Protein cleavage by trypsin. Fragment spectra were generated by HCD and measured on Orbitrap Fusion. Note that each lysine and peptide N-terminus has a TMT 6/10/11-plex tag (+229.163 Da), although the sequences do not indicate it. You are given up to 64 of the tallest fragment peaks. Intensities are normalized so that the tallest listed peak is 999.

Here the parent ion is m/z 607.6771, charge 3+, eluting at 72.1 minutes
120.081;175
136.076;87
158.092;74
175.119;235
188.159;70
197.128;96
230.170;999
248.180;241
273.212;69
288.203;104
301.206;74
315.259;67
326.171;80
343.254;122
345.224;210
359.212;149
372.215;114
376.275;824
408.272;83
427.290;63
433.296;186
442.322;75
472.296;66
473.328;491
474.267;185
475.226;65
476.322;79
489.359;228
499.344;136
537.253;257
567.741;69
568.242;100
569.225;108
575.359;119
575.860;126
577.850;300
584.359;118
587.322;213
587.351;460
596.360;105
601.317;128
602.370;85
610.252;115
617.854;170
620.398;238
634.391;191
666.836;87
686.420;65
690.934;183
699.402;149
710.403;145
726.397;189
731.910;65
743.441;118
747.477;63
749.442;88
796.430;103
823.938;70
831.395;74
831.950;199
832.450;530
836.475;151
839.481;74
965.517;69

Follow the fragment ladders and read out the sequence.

Precursor neutral mass is 1820.009 Da (m/z 607.6771, charge state 3+).

y series | from C-terminus | start H2O + H+ (19.018):
y1 376.275: +357.257 = K(+229.16)
y2 489.359: +113.084 = L/I
y3 620.398: +131.039 = M
y4 749.442: +129.044 = E
y5 836.475: +87.033 = S
y6 965.517: +129.042 = E
Beyond the last y ion, up to the whole peptide (MH+): 855.50 = an open gap

From the N-terminus, the b series, with one proton (1.007) as its origin:
b1 359.212: +358.205 = E with the terminal +229.16
b2 472.296: +113.084 = L/I
b3 587.322: +115.026 = D

The complement of y 965.517 lies 269.19 from b 587.322: maybe L/I + R; order not shown

What the steps support is ELD<gap 269.19>ESEMLK; they leave the rest open. Read L as L or I.

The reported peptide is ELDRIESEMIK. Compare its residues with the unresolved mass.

- RI: calculated 269.185, observed 269.19
Total: 1820.012 Da calculated, 1820.009 Da from the precursor.

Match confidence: secure
Fragment annotation:
230.170,tag ion
359.212,b1
372.215,b4^2
376.275,y1
472.296,b2
489.359,y2
587.322,b3
601.317,b8^2
617.854,y8^2
620.398,y3
666.836,b9^2
726.397,b4-17
731.910,y10^2
749.442,y4
836.475,y5
839.481,b5-17
965.517,y6